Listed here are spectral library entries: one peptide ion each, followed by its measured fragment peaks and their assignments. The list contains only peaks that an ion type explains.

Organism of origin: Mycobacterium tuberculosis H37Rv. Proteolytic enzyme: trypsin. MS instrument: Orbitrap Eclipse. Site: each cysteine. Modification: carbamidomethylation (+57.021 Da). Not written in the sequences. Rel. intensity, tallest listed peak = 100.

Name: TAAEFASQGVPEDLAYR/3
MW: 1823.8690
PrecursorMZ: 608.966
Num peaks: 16
120.0809 12 Imm-F
136.0752 7 Imm-Y
145.0977 5 a2
173.0921 7 b2
175.1199 5 y1
226.1191 8 b3-H2O
342.1317 5 internal PED
432.2166 28 y7 2+
520.2396 5 b5
522.2977 6 y4
637.3314 17 y5
678.3184 5 b7
766.3746 13 y6
846.3937 6 y7-NH3
863.4247 100 y7
1019.5277 7 y9
P(correct): 99%